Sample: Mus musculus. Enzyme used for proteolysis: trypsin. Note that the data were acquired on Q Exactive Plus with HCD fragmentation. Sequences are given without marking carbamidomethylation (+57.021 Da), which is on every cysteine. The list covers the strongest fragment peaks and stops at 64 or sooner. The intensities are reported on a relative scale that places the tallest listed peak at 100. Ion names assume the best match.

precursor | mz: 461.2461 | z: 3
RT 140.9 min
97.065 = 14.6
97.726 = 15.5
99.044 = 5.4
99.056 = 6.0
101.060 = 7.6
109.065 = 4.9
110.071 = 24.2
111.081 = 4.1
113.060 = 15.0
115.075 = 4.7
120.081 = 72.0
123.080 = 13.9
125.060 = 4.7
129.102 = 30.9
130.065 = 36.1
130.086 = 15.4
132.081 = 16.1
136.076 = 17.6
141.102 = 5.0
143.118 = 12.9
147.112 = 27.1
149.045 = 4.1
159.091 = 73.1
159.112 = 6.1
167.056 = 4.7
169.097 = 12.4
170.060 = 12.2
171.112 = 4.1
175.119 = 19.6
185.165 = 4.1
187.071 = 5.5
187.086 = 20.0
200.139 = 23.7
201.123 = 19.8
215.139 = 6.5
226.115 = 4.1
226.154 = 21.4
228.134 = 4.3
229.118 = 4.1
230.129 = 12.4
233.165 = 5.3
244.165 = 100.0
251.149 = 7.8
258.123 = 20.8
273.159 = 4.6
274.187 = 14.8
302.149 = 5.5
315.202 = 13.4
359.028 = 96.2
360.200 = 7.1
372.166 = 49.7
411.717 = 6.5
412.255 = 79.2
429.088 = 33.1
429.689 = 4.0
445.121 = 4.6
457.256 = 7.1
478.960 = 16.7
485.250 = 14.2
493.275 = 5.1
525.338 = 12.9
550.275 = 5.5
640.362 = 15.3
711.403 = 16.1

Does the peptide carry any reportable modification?
The answer is no.

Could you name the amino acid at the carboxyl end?
K, lysine.

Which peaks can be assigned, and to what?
{"147.112": "y1", "244.165": "y2", "315.202": "y3", "412.255": "y4", "525.338": "y5", "640.362": "y6", "711.403": "y7", "258.123": "b2", "372.166": "b3", "485.250": "b4", "129.102": "y1-H2O", "130.086": "y1-NH3", "226.154": "y2-H2O", "230.129": "a2", "457.256": "a4", "159.091": "W immonium"}

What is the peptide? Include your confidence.
AWNIWADIPAPK, 99%

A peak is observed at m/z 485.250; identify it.
The ion observed at m/z 485.250 is b4. It represents the first 4 residues (AWNI), charge 1+.